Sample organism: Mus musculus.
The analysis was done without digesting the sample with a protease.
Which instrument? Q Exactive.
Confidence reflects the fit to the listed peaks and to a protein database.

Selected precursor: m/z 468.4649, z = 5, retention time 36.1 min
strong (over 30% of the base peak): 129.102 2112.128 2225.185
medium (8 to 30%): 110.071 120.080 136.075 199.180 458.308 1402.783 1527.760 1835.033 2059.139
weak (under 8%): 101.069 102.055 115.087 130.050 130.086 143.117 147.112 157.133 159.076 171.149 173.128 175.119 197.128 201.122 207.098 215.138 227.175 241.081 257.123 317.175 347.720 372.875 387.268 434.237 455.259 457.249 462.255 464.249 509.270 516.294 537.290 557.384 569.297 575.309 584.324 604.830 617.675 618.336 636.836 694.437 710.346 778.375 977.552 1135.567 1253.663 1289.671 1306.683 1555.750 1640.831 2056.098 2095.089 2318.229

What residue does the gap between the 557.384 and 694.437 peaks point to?
Delta = 137.053; match: histidine (H) (residue mass 137.059).

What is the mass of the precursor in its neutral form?
Mass (neutral) 2337.288 Da, computed as (m/z − 1.00728) × 5.

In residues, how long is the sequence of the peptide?
Residue count: 20.

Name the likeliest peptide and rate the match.
IIGGFKC[+57.0215]KKNSQPWHVAVLR (0.99)

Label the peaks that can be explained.
- imm H, 110.071
- imm F, 120.080
- y1, 175.119
- a2, 199.180
- b2, 227.175
- y6^2, 347.720
- y3, 387.268
- y4, 458.308
- y5, 557.384
- y15^3, 617.675
- y6, 694.437
- y8, 977.552
- y11-17, 1289.671
- y11, 1306.683
- y18-17, 2095.089
- y18, 2112.128
- y19, 2225.185

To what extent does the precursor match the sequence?
m/z (calc) = 468.4651; error = -0.5 ppm.

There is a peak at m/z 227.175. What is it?
m/z 227.175 is b2: the first 2 residues (II), charge 1+.